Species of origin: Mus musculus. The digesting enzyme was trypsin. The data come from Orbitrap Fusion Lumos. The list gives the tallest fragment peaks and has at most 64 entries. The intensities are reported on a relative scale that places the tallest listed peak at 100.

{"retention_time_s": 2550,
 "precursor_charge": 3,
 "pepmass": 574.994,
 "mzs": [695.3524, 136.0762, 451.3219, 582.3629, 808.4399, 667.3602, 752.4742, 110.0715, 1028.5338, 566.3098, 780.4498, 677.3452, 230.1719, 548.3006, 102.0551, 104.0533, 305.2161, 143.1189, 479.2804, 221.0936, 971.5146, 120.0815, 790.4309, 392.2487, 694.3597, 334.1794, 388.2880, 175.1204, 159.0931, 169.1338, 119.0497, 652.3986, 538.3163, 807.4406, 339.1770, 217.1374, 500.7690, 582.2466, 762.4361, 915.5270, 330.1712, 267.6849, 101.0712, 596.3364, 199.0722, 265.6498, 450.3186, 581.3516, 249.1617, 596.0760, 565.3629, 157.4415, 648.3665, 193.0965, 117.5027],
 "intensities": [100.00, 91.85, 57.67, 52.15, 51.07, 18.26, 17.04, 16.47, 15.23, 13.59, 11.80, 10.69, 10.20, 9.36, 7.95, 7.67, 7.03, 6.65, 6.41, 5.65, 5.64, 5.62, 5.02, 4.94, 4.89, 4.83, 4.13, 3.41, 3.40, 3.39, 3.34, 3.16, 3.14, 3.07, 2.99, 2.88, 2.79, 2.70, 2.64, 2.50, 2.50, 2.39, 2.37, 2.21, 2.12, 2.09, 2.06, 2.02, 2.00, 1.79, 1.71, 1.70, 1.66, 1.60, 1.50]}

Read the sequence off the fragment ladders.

With a charge of 3+, the precursor at m/z 574.994 amounts to 1721.960 Da as a neutral molecule.

Start at 19.018 (water plus a proton) and follow the y series from the C-terminus:
y1 451.3219: +432.3041 = K(+304.21)
y2 582.3629: +131.0410 = M
y4 752.4742: +170.1113 = a mass that would fit A + V, or G + L/I
y5 915.5270: +163.0528 = Y
Final y -> MH+: 807.44 = an unresolved gap

b-ion series, N-terminus onward, starting at 1.007 (a proton):
b1 392.2487: +391.2414 = S with the terminal +304.21
b2 479.2804: +87.0317 = S
b3 566.3098: +87.0294 = S
b4 695.3524: +129.0426 = E
b5 808.4399: +113.0875 = L/I
b6 971.5146: +163.0747 = Y
b7 1028.5338: +57.0192 = G
Step from the last b ion to MH+ less water: 676.42 = an unresolved gap

The complement of y 582.3629 lies 113.08 from b 1028.5338: L/I

The peptide that matches is (tmtpro)-SSSEIYGLMK(tmtpro), with a calculated mass of 1721.952 Da. These steps cannot tell L from I.

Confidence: confident
Fragment assignments: imm. E 102.0551; imm. M 104.0533; imm. Y 136.0762; internal YG-CO 193.0965; internal YG 221.0936; tag ion 305.2161; internal IYG 334.1794; b(1) 392.2487; y(1) 451.3219; b(2) 479.2804; a(3) 538.3163; b(3)-H2O 548.3006; b(3) 566.3098; y(2) 582.3629; a(4) 667.3602; b(4)-H2O 677.3452; b(4) 695.3524; y(4) 752.4742; a(5) 780.4498; b(5)-H2O 790.4309; b(5) 808.4399; y(5) 915.5270; b(6) 971.5146; b(7) 1028.5338